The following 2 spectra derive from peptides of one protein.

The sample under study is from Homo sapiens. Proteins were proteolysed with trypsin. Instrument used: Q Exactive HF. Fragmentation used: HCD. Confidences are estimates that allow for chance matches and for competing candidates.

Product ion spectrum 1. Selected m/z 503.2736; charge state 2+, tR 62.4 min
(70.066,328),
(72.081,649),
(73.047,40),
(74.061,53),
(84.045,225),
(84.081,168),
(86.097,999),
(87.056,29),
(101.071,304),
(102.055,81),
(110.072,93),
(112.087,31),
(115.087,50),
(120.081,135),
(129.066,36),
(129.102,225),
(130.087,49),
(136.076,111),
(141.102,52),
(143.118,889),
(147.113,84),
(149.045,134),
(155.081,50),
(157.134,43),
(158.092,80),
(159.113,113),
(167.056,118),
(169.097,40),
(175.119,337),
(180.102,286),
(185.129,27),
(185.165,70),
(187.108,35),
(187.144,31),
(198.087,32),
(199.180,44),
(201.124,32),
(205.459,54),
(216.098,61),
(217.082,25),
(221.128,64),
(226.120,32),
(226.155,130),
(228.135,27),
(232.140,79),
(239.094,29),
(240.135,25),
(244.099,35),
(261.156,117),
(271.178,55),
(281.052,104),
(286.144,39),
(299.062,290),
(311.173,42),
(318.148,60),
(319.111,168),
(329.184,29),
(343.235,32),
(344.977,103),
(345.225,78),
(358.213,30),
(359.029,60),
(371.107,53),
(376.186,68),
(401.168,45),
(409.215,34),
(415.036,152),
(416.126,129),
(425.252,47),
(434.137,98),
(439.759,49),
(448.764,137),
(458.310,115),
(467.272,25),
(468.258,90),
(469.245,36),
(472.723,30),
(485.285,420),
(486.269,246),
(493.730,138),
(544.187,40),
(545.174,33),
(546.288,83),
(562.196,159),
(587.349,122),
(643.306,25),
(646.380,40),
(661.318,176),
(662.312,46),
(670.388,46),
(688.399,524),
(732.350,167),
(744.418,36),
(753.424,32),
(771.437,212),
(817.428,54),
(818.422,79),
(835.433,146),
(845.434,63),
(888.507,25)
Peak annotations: imm. L/I (86.097), a1 (143.118), y6 (688.399), y1 (175.119), imm. E-H2O (84.045), y7-CH4SO (771.437), b5 (661.318), y7 (835.433), y5 (587.349), y4 (458.310), imm. E (102.055), y1-NH3 (158.092), y2 (232.140), y3 (345.225), b2 (318.148), y7-H2O (817.428), imm. T (74.061), y6-H2O (670.388), y7-H2O²⁺ (409.215), imm. R-NH3 (112.087), b5-H2O (643.306)
Possible identities:
1. [+57.0215]-LM[+15.9949]TEILGR, 85%

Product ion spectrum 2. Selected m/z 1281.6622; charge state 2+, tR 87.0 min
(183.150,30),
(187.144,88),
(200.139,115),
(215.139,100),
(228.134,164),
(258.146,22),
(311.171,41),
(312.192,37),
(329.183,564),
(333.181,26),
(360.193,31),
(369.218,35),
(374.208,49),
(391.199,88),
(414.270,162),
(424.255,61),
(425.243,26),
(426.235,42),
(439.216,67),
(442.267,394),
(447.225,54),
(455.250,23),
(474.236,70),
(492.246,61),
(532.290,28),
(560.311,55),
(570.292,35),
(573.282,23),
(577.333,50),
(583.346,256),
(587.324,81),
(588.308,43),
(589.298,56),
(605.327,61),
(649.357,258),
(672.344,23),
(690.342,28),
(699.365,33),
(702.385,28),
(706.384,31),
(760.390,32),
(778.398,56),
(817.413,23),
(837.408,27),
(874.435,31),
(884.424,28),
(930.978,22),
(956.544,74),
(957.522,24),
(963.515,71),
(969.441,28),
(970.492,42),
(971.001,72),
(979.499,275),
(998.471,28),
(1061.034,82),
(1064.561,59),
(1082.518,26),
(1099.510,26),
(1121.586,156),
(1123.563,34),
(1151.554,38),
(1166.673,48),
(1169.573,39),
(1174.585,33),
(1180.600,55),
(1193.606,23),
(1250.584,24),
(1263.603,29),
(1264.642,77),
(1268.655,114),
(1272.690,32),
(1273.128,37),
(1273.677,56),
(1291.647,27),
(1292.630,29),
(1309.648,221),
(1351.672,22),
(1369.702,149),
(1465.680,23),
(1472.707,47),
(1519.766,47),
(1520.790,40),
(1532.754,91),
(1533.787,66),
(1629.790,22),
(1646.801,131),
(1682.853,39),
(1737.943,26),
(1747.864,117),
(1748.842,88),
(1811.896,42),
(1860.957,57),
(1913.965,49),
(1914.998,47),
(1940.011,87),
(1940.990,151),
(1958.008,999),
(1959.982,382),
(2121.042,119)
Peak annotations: y16 (1958.008), b3 (329.183), b4 (442.267), y16²⁺ (979.499), y5 (649.357), int. IN (228.134), a4 (414.270), y9 (1121.586), y16-NH3 (1940.990), y11 (1369.702), y13 (1646.801), y17 (2121.042), y14 (1747.864), int. IN-CO (200.139), y10 (1268.655), b2 (215.139), y12 (1532.754), a2 (187.144), int. NLY (391.199), y16-H2O (1940.011), y17²⁺ (1061.034), b5-H2O (587.324), y16-NH3²⁺ (971.001), y7 (963.515), y3 (439.216), int. LTNY (492.246), b5 (605.327), b4-H2O (424.255), y8 (1064.561), y15 (1860.957), y6 (778.398), int. PLTNY (589.298), a5 (577.333), int. LYP (374.208), b16 (1913.965), b5-NH3 (588.308), int. PLTN (426.235), y16-H2O²⁺ (970.492), b3-H2O (311.171), precursor-NH3²⁺ (1273.128), int. PLT (312.192), y19²⁺ (1174.585), y6-H2O (760.390), y14²⁺ (874.435), int. PLTNYT (690.342), b6 (702.385), b4-NH3 (425.243), b10 (1193.606), y13-NH3 (1629.790), y11-H2O (1351.672), y2-H2O (258.146), y15²⁺ (930.978)
Possible identities:
1. TINLYPLTNYTFGTK[+57.0215]EPLYEK, 85%

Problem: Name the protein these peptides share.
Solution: Cleavage and polyadenylation specificity factor subunit 5 (NUDT21, O43809).

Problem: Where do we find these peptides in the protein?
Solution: TINLYPLTNYTFGTKEPLYEK (36-56), LMTEILGR (124-131).

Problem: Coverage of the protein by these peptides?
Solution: Coverage by residue: 29 of 227 (13%).